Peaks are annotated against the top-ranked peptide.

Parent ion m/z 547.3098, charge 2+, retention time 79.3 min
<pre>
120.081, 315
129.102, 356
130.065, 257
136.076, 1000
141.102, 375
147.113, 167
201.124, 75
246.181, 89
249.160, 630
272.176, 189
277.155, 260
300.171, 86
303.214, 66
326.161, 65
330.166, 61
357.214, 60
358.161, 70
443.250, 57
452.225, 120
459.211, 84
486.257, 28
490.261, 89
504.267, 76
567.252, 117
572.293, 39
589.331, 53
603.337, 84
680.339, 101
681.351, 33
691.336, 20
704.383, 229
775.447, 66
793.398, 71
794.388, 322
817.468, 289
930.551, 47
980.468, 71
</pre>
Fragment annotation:
136.076 Y immonium
249.160 a(2)
129.102 y(1)-H2O
817.468 y(7)
277.155 b(2)
704.383 y(6)
147.113 y(1)
246.181 y(2)
459.211 internal-TVEE
603.337 y(5)
504.267 y(4)
201.124 internal-TV
358.161 internal-VEE
330.166 internal-TVE
357.214 y(3)-H2O
443.250 internal-ITVE
930.551 y(8)
486.257 y(4)-H2O
Top candidate: YLITVEEVK (confident)
Chemical formula: C51H84N10O16
Calculated mass: 1092.6067 Da
Bond coverage: 7 of 8
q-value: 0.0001
From protein: 5'-3' DNA helicase ZGRF1 (ZGRF1, Q86YA3)
Residues: 66-74
Organism: Homo sapiens
Observed mass: 1092.605 Da

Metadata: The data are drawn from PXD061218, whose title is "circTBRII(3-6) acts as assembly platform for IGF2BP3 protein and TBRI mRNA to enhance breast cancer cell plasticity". Taxonomy: Homo sapiens. Experimental condition: strain: MDA-MB-231; material: cell lysate; extract: RNA pull-down with biotinylated antisense probe, on-bead tryptic digest. Cleaved with trypsin. The fragmentation method was HCD, and the measurements were made on Orbitrap Exploris 480.